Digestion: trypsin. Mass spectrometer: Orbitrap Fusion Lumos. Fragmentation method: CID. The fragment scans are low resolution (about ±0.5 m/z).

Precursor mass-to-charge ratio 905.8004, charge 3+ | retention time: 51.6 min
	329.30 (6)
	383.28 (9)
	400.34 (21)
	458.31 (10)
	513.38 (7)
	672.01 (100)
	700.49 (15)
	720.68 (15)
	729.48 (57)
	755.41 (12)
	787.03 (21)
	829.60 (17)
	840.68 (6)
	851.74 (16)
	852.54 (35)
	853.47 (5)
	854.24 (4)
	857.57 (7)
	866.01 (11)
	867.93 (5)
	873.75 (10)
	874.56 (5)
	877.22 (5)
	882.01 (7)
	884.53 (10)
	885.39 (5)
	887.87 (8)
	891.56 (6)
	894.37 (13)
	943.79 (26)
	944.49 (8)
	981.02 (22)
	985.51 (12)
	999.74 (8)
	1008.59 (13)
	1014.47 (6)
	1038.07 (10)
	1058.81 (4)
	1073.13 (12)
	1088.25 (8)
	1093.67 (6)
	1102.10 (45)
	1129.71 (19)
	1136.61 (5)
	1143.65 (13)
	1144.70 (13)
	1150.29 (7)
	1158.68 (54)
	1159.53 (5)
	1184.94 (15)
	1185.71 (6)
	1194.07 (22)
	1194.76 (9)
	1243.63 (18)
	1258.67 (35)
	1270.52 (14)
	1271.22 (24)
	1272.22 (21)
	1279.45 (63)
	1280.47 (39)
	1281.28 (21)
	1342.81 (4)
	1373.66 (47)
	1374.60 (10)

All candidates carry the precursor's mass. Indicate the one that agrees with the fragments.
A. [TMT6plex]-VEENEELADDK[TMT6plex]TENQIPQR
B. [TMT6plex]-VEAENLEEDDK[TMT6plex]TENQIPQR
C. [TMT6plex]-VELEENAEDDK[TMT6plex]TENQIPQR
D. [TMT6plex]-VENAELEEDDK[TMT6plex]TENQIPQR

C, i.e. [TMT6plex]-VELEENAEDDK[TMT6plex]TENQIPQR. A count of matched b and y ions gives 23 for A, 26 for B, 29 for C and 25 for D.

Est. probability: 99%
Interpreted peaks: b1 329.30 | y3-NH3 383.28 | y3 400.34 | b2 458.31 | y4 513.38 | y9(2+) 672.01 | b4 700.49 | y10-H2O(2+) 720.68 | y10(2+) 729.48 | y6 755.41 | y11(2+) 787.03 | b5 829.60 | y12(2+) 851.74 | b11(2+) 866.01 | y7 884.53 | y7 isotope 885.39 | b13(2+) 981.02 | y8 985.51 | y15-H2O(2+) 999.74 | y15(2+) 1008.59 | b7 1014.47 | b14(2+) 1038.07 | y16(2+) 1073.13 | b15(2+) 1102.10 | y17(2+) 1129.71 | b8 1143.65 | b16(2+) 1158.68 | y18(2+) 1194.07 | b9 1258.67 | b18(2+) 1271.22 | y9 1342.81 | b10 1373.66 | b10 isotope 1374.60